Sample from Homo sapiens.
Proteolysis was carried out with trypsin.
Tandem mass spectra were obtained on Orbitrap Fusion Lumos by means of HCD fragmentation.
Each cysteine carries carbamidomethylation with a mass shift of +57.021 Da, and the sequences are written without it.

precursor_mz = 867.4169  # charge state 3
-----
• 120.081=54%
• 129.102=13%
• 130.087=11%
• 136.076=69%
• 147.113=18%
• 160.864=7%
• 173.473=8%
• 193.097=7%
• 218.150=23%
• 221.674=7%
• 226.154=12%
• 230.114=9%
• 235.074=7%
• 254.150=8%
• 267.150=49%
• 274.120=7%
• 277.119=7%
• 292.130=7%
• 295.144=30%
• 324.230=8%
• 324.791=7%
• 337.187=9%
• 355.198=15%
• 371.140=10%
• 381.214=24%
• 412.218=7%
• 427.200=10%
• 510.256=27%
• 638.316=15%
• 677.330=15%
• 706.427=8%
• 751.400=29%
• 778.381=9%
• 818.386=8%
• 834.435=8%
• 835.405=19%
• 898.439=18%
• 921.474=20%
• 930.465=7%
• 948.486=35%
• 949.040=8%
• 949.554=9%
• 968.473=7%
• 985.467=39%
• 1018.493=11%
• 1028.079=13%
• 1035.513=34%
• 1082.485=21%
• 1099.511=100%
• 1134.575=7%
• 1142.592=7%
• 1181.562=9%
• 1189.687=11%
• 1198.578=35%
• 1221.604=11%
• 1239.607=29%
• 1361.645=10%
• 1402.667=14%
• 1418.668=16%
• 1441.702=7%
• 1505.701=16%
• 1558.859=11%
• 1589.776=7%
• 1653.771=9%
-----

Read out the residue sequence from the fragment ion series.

The neutral mass is 2599.229 Da for the 3+ precursor at m/z 867.4169.

y series, read from the C-terminus, starting from water plus a proton (19.018):
y1 147.113: +128.095 = K
y2 218.150: +71.037 = A
y3 381.214: +163.064 = Y
y4 510.256: +129.042 = E
y5 638.316: +128.060 = Q
y6 751.400: +113.084 = L/I
y7 898.439: +147.039 = M(+15.99)
y8 985.467: +87.028 = S
y9 1099.511: +114.044 = N
y10 1198.578: +99.067 = V
y11 1361.645: +163.067 = Y
y12 1418.668: +57.023 = G
y13 1505.701: +87.033 = S
Subtracting the last y ion from MH+: 1094.54 = an open gap

With a proton (1.007) as the starting point, the b ladder from the N-terminus reads:
b2 295.144: +294.137 = possibly F + F
b 677.330: +382.186 = an open gap
b 778.381: +101.051 = T
b 835.405: +57.024 = G
b 948.486: +113.081 = L/I
b 1239.607: +291.121 = a gap that could be Q + Y
b 1402.667: +163.060 = Y

Given the precursor mass, the b ion at 948.486 and the y ion at 1505.701 break bonds that are 147.06 apart: F

From these steps alone: (294.137 Da)(382.186 Da)TGLFSGYVNSM[Oxidation]LQEYAK. I and L are not distinguished.

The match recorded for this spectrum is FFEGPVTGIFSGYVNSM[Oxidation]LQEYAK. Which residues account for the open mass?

FF weighs 294.137, for the gap of 294.137.
EGPV weighs 382.185, for the gap of 382.186.
Total: 2599.230 Da calculated, 2599.229 Da from the precursor.

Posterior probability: 99%
Assigned peaks:
1099.511 y9
136.076 Y immonium
120.081 F immonium
267.150 a2
985.467 y8
948.486 b9
1198.578 y10
1035.513 y9-CH4SO
295.144 b2
1239.607 b12
751.400 y6
510.256 y4
381.214 y3
218.150 y2
1082.485 y9-NH3
921.474 y8-CH4SO
835.405 b8
898.439 y7
147.113 y1
1505.701 y13
1418.668 y12
638.316 y5
677.330 b6
355.198 int(GPVT)
1402.667 b13
129.102 y1-H2O
1221.604 b12-H2O
130.087 y1-NH3
1361.645 y11
1181.562 y10-NH3
778.381 b7
834.435 y7-CH4SO
254.150 int(GPV)
274.120 int(FSG-H2O)
930.465 b9-H2O
1134.575 y10-CH4SO
292.130 int(FSG)
277.119 int(FE)
235.074 int(SM[Oxidation])
1441.702 y13-CH4SO